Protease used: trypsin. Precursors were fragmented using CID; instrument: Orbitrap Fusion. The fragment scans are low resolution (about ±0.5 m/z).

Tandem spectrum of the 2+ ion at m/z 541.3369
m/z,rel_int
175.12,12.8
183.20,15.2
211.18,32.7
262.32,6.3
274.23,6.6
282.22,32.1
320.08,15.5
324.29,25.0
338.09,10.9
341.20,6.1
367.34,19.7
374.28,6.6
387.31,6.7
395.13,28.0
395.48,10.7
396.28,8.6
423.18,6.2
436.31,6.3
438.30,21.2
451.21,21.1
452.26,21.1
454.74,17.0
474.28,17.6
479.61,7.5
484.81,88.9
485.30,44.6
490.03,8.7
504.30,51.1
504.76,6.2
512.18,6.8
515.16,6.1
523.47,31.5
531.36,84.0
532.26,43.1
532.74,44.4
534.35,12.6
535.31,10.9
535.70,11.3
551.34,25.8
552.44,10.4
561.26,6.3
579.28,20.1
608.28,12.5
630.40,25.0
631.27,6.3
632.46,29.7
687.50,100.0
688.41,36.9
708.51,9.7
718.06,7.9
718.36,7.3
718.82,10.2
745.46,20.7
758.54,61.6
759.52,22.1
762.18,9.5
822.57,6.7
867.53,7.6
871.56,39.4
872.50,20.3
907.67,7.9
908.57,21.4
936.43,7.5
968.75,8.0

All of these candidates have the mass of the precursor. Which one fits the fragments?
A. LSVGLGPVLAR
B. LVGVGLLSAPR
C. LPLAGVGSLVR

C, i.e. LPLAGVGSLVR. Looking at matched b and y ions, we get 4 for A, 4 for B and 19 for C.

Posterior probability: 99%
Fragment ions:
y7 687.50
y10++ 484.81
y5 531.36
y8 758.54
parent-H2O++ 532.74
y9 871.56
y7 iso1 688.41
b2 211.18
b6 551.34
y6 630.40
b3 324.29
y8 iso1 759.52
y9 iso1 872.50
a4 367.34
y4 474.28
a2 183.20
y1 175.12
b7 608.28
b6 iso1 552.44
y10 968.75
b10 907.67
y3 387.31
y2 274.23
y9++ 436.31
y6 iso1 631.27